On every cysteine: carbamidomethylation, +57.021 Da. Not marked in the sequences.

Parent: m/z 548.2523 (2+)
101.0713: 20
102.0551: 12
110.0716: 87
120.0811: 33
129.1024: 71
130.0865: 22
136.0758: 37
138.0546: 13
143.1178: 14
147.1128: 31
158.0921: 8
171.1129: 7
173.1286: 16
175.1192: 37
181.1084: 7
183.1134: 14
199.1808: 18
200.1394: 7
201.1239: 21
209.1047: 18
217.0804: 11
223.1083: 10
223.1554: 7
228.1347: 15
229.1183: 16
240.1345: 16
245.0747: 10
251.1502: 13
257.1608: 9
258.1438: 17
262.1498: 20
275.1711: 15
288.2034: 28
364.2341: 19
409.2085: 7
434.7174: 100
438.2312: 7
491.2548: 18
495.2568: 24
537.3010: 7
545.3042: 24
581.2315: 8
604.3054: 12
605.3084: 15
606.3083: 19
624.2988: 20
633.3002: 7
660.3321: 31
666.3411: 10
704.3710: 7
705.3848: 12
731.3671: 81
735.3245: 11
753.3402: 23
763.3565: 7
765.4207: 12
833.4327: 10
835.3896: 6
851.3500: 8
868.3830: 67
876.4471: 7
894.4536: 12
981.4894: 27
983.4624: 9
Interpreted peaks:
m/z 147.1128: y1 +K
m/z 275.1711: y2 +Q
m/z 438.2312: y3 +Y
m/z 495.2568: y4 +G
m/z 624.2988: y5 +E
m/z 753.3402: y6 +E
m/z 228.1347: b3 +GGL
m/z 129.1024: y1-H2O
m/z 130.0865: y1-NH3
m/z 257.1608: y2-H2O
m/z 258.1438: y2-NH3
m/z 735.3245: y6-H2O
m/z 851.3500: y7-NH3
m/z 200.1394: a3
m/z 101.0713: imm Q
m/z 102.0551: imm E
m/z 136.0758: imm Y
Potential peptides:
#1 GGLDEEGYQK, probability 0.99
Modified residues: none; Molecular formula: C46H70N12O19; Error: +1.9 ppm; Explained intensity: 27%; Bond coverage: 7 of 9; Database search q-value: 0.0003; From protein: Uncharacterized protein (DPMN_042002, A0A9D4CZZ9); Residues whose order the peaks leave open: G1-L3

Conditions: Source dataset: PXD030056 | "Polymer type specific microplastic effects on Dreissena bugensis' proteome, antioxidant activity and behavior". The sample was prepared from Dreissena rostriformis bugensis. Sample details: material: digestive gland. The proteins had been digested by trypsin. The mass spectrometer used for acquisition was Q Exactive HF-X.